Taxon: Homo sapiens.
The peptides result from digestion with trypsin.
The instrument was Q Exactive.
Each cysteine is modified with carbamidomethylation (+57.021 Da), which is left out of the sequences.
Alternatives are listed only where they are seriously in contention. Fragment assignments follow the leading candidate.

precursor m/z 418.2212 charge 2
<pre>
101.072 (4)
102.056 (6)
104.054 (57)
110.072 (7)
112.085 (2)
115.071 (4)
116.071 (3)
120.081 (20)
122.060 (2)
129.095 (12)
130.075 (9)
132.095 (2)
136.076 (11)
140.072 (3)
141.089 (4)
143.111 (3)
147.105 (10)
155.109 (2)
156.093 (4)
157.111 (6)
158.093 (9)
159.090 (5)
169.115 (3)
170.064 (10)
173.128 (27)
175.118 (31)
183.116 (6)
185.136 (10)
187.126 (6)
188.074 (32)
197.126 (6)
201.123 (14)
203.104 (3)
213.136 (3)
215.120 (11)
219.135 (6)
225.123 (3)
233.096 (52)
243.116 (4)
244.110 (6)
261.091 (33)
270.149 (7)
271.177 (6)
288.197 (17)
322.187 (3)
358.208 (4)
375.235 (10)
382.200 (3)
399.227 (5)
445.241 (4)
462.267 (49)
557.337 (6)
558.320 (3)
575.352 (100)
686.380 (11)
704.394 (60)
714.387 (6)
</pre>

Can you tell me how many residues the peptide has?
Its length is 7 residues.

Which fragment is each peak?
y1 +R (175.118), y3 +SL (375.235), y4 +S (462.267), y5 +L (575.352), y6 +E (704.394), b2 +ME (261.091), y1-17 (158.093), y2-17 (271.177), y3-17 (358.208), y4-17 (445.241), y5-18 (557.337), y5-17 (558.320), y6-18 (686.380), a2 (233.096), internal-LS-28 (173.128), internal-LS (201.123), E immonium (102.056), M immonium (104.054)

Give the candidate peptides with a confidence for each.
MELSSLR, 99%